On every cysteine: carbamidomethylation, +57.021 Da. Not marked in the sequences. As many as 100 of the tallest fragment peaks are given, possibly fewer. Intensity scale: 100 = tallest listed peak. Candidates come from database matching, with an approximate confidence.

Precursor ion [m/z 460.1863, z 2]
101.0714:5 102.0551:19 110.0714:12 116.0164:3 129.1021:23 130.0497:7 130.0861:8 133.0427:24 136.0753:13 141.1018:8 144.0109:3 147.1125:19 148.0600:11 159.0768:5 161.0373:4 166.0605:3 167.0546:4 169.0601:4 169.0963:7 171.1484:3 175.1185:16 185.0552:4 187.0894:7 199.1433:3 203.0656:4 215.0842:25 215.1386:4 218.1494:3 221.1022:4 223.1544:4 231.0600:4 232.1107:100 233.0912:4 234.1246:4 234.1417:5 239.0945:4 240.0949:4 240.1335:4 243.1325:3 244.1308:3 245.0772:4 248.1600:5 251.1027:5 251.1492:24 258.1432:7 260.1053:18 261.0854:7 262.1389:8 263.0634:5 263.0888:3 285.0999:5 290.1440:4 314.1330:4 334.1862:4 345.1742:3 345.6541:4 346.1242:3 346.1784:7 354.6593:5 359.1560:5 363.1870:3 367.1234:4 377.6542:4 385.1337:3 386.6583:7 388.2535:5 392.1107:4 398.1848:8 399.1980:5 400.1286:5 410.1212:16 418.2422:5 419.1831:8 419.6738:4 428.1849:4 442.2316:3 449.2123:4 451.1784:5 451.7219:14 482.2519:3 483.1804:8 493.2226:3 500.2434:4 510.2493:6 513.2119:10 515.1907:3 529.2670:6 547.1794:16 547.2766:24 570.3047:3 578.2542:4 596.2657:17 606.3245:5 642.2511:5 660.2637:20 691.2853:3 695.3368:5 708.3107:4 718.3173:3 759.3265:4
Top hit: CVLHM[+15.9949]DE (prob. 99%)
Chemical formula: C36H58N10O14S2
Mass error: +0.6 ppm
Matched intensity: 44%
Cleavages seen: 6 of 6
Observed mass: 918.358 Da
Residues the ladder does not order: none
Assignments: 102.0551 [E immonium], 110.0714 [H immonium], 130.0497 [y1-18], 133.0427 [a1], 148.0600 [y1], 232.1107 [a2], 245.0772 [y2-18], 260.1053 [b2], 263.0888 [y2], 346.1242 [y3-64], 377.6542 [b6-18(2+)], 386.6583 [b6(2+)], 392.1107 [y3-18], 398.1848 [LHM[+15.9949] internal], 400.1286 [HM[+15.9949]D internal], 410.1212 [y3], 428.1849 [precursor-64(2+)], 451.1784 [precursor-18(2+)], 482.2519 [a4], 483.1804 [y4-64], 510.2493 [b4], 513.2119 [LHM[+15.9949]D internal], 547.1794 [y4], 596.2657 [y5-64], 642.2511 [y5-18], 660.2637 [y5], 695.3368 [y6-64], 708.3107 [b6-64], 759.3265 [y6]

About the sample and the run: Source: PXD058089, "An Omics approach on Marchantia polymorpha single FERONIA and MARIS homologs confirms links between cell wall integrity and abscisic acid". Organism(s): Marchantia polymorpha. Proteins were cut into peptides with trypsin. MS instrument: Q Exactive Plus | fragmentation: HCD.